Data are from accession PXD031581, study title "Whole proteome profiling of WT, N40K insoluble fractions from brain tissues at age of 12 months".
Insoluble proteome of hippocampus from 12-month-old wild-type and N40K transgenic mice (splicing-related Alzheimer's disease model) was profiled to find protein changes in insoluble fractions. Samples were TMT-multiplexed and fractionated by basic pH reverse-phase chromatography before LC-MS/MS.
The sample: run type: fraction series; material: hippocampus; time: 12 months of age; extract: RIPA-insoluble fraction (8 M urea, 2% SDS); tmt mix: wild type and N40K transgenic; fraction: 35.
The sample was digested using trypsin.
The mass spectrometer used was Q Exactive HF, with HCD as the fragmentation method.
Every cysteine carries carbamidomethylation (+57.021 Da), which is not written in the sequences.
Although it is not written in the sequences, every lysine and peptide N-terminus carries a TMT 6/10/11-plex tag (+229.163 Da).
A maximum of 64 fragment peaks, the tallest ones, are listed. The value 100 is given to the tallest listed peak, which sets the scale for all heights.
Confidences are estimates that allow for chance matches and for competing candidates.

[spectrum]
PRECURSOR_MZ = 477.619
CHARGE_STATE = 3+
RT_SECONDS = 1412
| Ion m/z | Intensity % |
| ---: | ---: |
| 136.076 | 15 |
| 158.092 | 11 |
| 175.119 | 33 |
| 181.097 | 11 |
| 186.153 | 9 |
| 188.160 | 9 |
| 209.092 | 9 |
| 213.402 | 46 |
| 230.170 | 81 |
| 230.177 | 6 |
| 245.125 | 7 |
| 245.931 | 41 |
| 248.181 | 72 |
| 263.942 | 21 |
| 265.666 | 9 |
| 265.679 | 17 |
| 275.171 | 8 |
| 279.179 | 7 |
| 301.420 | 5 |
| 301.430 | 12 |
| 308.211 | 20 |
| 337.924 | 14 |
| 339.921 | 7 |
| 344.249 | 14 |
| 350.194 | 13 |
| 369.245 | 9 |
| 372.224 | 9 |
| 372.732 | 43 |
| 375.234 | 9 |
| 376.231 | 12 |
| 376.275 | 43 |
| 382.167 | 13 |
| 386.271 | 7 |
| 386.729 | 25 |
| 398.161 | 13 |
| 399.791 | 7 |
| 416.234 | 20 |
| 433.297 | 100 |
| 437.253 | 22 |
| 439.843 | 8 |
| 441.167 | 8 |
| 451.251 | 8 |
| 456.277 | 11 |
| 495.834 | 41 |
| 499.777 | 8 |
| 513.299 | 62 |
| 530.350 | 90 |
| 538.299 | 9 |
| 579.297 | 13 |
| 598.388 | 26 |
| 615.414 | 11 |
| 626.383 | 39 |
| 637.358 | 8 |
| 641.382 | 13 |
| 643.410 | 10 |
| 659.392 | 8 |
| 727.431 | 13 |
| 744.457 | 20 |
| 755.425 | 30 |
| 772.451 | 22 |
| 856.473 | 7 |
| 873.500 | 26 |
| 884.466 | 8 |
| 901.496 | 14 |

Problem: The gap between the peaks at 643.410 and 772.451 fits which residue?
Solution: The residue mass of glutamate (E) is 129.043, which matches the gap of 129.041.

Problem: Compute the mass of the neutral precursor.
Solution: Applying (m/z − 1.00728) × 3 yields 1429.835 Da.

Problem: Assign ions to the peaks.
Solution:
376.28  y1
433.30  y2
530.35  y3
265.68  y3²⁺
659.39  y4
386.27  b1
265.67  b3²⁺
643.41  b4
772.45  b5
386.73  b5²⁺
901.50  b6
451.25  b6²⁺
499.78  b7²⁺
641.38  y4-H2O
456.28  b2-NH3
513.30  b3-NH3
626.38  b4-NH3
755.43  b5-NH3
884.47  b6-NH3
615.41  a4
744.46  a5
873.50  a6
230.17  tag ion

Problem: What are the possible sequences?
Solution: RSGLEEPGK
Confidence: almost certain, 99%

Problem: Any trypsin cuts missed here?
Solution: After R1; 1 in total.

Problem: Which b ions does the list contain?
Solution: b1, b3, b4, b5, b6 and b7.

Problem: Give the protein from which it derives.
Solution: Liprin-alpha-3 (Ppfia3, P60469), residues 206 to 214.